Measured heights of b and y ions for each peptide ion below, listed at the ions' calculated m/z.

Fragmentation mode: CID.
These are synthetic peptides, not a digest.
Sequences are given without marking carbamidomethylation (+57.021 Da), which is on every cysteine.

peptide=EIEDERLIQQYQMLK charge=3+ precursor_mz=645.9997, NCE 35
196.122: 11 <y3++>,
243.134: 97 <b2>,
260.152: 129 <y4++>,
260.197: 129 <y2>,
341.683: 60 <y5++>,
372.177: 85 <b3>,
391.237: 211 <y3>,
405.713: 105 <y6++>,
443.219: 97 <b7++>,
469.742: 484 <y7++>,
487.203: 54 <b4>,
519.296: 328 <y4>,
526.284: 190 <y8++>,
563.791: 112 <b9++>,
616.246: 181 <b5>,
627.820: 674 <b10++>,
682.359: 572 <y5>,
709.352: 55 <b11++>,
725.398: 197 <y11++>,
772.347: 33 <b6>,
773.381: 145 <b12++>,
782.911: 598 <y12++>,
810.418: 705 <y6>,
838.901: 178 <b13++>,
847.433: 892 <y13++>,
885.431: 64 <b7>,
895.443: 143 <b14++>,
938.476: 999 <y7>,
998.515: 53 <b8>,
1051.560: 59 <y8>,
1126.574: 23 <b9>,
1164.645: 13 <y9>

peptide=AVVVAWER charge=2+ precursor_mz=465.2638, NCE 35
171.113: 320 <b2>,
175.119: 42 <y1>,
270.181: 409 <b3>,
304.162: 92 <y2>,
369.250: 358 <b4>,
380.211: 567 <y6++>,
429.745: 10 <y7++>,
440.287: 412 <b5>,
490.241: 551 <y3>,
561.278: 683 <y4>,
626.366: 69 <b6>,
660.346: 811 <y5>,
755.409: 82 <b7>,
759.415: 999 <y6>,
858.483: 1 <y7>

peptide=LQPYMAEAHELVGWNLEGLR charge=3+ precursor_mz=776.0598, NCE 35
242.150: 21 <b2>,
288.203: 1 <y2>,
294.179: 1 <y5++>,
339.203: 1 <b3>,
345.224: 4 <y3>,
351.201: 1 <y6++>,
444.240: 1 <y7++>,
472.751: 2 <y8++>,
474.267: 5 <y4>,
502.266: 1 <b4>,
522.285: 4 <y9++>,
578.827: 1 <y10++>,
587.351: 5 <y5>,
633.307: 2 <b5>,
642.308: 14 <b11++>,
643.349: 7 <y11++>,
691.842: 19 <b12++>,
701.394: 9 <y6>,
704.344: 1 <b6>,
747.397: 4 <y13++>,
813.393: 4 <b14++>,
833.386: 1 <b7>,
847.436: 5 <y15++>,
887.473: 7 <y7>,
904.423: 1 <b8>,
912.957: 7 <y16++>,
926.956: 6 <b16++>,
944.495: 21 <y8>,
1043.015: 6 <y18++>,
1043.563: 999 <y9>,
1107.044: 1 <y19++>,
1156.647: 1 <y10>,
1170.525: 1 <b10>,
1283.609: 1 <b11>,
1285.690: 1 <y11>,
1382.677: 2 <b12>,
1422.749: 1 <y12>,
1439.699: 1 <b13>,
1493.786: 1 <y13>,
1622.828: 1 <y14>,
1625.778: 1 <b14>,
1693.866: 1 <y15>

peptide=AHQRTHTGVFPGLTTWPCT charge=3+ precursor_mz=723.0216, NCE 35
209.103: 1 <b2>,
247.135: 4 <b4++>,
280.096: 16 <y2>,
337.162: 3 <b3>,
366.188: 4 <b6++>,
377.149: 225 <y3>,
445.223: 10 <b8++>,
493.263: 8 <b4>,
494.757: 21 <b9++>,
563.228: 42 <y4>,
568.291: 48 <b10++>,
594.311: 17 <b5>,
616.818: 33 <b11++>,
645.329: 32 <b12++>,
664.276: 52 <y5>,
701.871: 76 <b13++>,
731.370: 10 <b6>,
765.324: 12 <y6>,
787.377: 7 <y14++>,
802.918: 77 <b15++>,
832.417: 5 <b7>,
837.901: 11 <y15++>,
878.408: 13 <y7>,
889.439: 12 <b8>,
895.958: 999 <b16++>,
935.429: 14 <y8>,
944.484: 24 <b17++>,
988.507: 17 <b9>,
1032.482: 29 <y9>,
1048.510: 2 <y18++>,
1135.576: 15 <b10>,
1179.550: 6 <y10>,
1232.628: 4 <b11>,
1289.650: 5 <b12>,
1335.640: 1 <y12>,
1436.688: 1 <y13>

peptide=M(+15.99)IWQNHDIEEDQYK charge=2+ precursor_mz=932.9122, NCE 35
310.176: 87 <y2>,
438.235: 194 <y3>,
447.206: 119 <b3>,
471.200: 2 <b7++>,
520.233: 11 <y8++>,
553.262: 209 <y4>,
575.265: 65 <b4>,
592.264: 29 <b9++>,
645.784: 53 <y10++>,
656.785: 77 <b10++>,
682.304: 312 <y5>,
689.308: 85 <b5>,
709.813: 30 <y11++>,
714.298: 82 <b11++>,
778.328: 155 <b12++>,
802.852: 693 <y12++>,
811.347: 314 <y6>,
826.366: 165 <b6>,
859.394: 104 <y13++>,
859.859: 104 <b13++>,
924.431: 999 <y7>,
941.393: 73 <b7>,
1039.458: 244 <y8>,
1054.477: 201 <b8>,
1176.517: 303 <y9>,
1183.520: 195 <b9>,
1290.560: 340 <y10>,
1312.563: 187 <b10>,
1418.618: 90 <y11>,
1427.590: 244 <b11>,
1555.648: 137 <b12>,
1604.698: 84 <y12>,
1718.712: 50 <b13>

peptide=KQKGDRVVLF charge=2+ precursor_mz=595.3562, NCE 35
257.161: 55 <b2>,
279.156: 97 <b5++>,
279.170: 97 <y2>,
317.208: 2 <y5++>,
357.206: 5 <b6++>,
378.239: 5 <y3>,
385.256: 43 <b3>,
403.232: 7 <y7++>,
406.741: 25 <b7++>,
442.277: 41 <b4>,
456.275: 306 <b8++>,
467.279: 31 <y8++>,
512.817: 999 <b9++>,
531.309: 189 <y9++>,
557.304: 77 <b5>,
633.408: 147 <y5>,
713.405: 27 <b6>,
748.435: 29 <y6>,
805.457: 313 <y7>,
812.474: 29 <b7>,
911.542: 112 <b8>,
933.552: 385 <y8>,
1024.626: 34 <b9>,
1061.610: 144 <y9>